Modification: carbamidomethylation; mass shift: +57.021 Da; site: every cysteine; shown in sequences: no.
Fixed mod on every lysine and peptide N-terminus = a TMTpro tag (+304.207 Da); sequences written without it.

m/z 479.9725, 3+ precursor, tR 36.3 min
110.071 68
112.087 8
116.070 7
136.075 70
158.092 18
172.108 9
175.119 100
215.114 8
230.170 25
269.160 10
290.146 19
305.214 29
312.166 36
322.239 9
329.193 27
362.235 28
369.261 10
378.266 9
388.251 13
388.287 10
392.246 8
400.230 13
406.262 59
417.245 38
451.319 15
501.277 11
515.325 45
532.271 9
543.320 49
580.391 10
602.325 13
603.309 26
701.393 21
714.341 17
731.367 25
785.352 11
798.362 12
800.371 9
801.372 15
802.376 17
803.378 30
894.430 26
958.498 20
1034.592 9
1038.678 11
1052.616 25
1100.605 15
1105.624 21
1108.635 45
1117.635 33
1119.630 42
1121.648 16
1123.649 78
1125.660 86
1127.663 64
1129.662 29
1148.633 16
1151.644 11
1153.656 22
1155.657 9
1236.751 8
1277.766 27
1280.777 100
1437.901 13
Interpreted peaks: y1 (175.119); y3 (329.193); y4 (400.230); y5 (501.277); y6 (602.325); y7 (701.393); b1^2+ (369.261); b4 (1038.678); y1-NH3 (158.092); y2-NH3 (215.114); y3-NH3 (312.166); precursor (1437.901); imm(R-NH3) (112.087); cleaved tag (305.214)
Match: KVTTAPGR, 99%
Calculated monoisotopic mass: 1436.8960 Da
Error: -0.3 ppm
Explained intensity: 19%
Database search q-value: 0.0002
Order not fixed by the main ion series: P6-G7

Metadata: The sample originates from Mus musculus. Experimental condition: material: chondrocytes; extract: total protein (unenriched); fraction: 03. Digestion enzyme: trypsin. Mass spectrometer used: Orbitrap Fusion Lumos.